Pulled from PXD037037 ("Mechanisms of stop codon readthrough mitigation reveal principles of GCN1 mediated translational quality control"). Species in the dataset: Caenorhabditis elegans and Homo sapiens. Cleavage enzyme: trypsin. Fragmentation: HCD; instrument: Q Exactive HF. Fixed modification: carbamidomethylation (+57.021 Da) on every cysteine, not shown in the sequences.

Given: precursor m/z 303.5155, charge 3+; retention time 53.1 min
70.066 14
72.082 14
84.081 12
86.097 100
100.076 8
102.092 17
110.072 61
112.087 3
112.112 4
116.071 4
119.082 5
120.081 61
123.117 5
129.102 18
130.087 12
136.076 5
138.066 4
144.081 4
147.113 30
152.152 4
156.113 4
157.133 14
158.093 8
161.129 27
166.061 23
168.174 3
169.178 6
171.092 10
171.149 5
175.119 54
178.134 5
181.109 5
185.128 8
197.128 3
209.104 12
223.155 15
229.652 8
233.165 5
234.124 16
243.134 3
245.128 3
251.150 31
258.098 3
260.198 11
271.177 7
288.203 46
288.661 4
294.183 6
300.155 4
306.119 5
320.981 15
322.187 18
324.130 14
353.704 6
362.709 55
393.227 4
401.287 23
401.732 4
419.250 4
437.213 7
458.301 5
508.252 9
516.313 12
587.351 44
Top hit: ALHADLLR (very high)
Modified residues: none
Precursor error: +0.8 ppm
Backbone bonds with an ion: 7 of 7
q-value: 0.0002
Source protein: Spectrin beta chain (sma-1, G5EFW3)
Position in protein: 1219-1226
Taxon: Caenorhabditis elegans
Order taken from the database: none
Assigned peaks:
y1	175.119
y2	288.203
y3	401.287
y4	516.313
y5	587.351
y5++	294.183
y6++	362.709
y7++	419.250
b2	185.128
b3	322.187
b4	393.227
b5	508.252
y1-NH3	158.093
y2-NH3	271.177
y6-H2O++	353.704
a2	157.133
internal HA-CO	181.109
internal HA	209.104
internal LH-CO	223.155
internal LH	251.150
internal ADL	300.155
internal HAD	324.130
internal LHAD	437.213
Imm-L/I	86.097
Imm-H	110.072
Imm-R-NH3	112.087